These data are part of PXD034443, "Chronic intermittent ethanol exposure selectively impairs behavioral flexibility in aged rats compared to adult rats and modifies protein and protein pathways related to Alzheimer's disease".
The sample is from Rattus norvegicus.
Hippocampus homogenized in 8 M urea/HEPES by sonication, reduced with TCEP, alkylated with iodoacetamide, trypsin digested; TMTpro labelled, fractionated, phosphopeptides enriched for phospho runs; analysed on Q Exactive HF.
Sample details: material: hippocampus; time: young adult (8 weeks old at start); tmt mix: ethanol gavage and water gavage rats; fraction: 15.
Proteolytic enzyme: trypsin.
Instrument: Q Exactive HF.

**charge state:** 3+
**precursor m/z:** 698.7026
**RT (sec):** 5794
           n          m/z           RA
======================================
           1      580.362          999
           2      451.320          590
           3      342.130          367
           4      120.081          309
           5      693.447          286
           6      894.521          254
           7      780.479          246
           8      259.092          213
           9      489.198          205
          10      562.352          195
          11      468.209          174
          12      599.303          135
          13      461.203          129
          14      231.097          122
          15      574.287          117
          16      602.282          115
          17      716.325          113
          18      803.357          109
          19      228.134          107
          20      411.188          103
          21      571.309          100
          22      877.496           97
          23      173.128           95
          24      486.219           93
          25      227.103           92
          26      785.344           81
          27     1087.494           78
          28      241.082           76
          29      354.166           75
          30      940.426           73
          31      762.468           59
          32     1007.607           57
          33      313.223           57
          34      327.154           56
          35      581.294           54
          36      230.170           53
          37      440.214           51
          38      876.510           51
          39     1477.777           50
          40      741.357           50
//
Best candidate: EELGGLPEDFLNSLEK(+304.21) (confidence 0.99)
Modified residues: a TMTpro tag on K16
Formula: C87[13C]7H149N19[15N]2O32
Calculated monoisotopic mass: 2093.0853 Da
Error: +0.3 ppm
Intensity explained: 87%
Protein: Thimet oligopeptidase (Thop1, P24155)
Measured neutral mass: 2093.086 Da
Residues whose order the peaks leave open: L3-G5, P7-D9
Peaks accounted for:
* 120.081 = immonium F
* 227.103 = int. PE
* 228.134 = int. LN
* 231.097 = a2+
* 241.082 = b2-H2O+
* 259.092 = b2+
* 342.130 = int. PED
* 354.166 = b3-H2O+
* 411.188 = b4-H2O+
* 451.320 = y1+
* 468.209 = b5-H2O+
* 486.219 = b5+
* 489.198 = int. PEDF
* 562.352 = y2-H2O+
* 571.309 = a6+
* 580.362 = y2+
* 581.294 = b6-H2O+
* 599.303 = b6+
* 602.282 = int. PEDFL
* 693.447 = y3+
* 716.325 = int. PEDFLN
* 762.468 = y4-H2O+
* 780.479 = y4+
* 876.510 = y5-H2O+
* 877.496 = y5-NH3+
* 894.521 = y5+
* 940.426 = b9+
* 1007.607 = y6+
* 1087.494 = b10+
* 1477.777 = y10-H2O+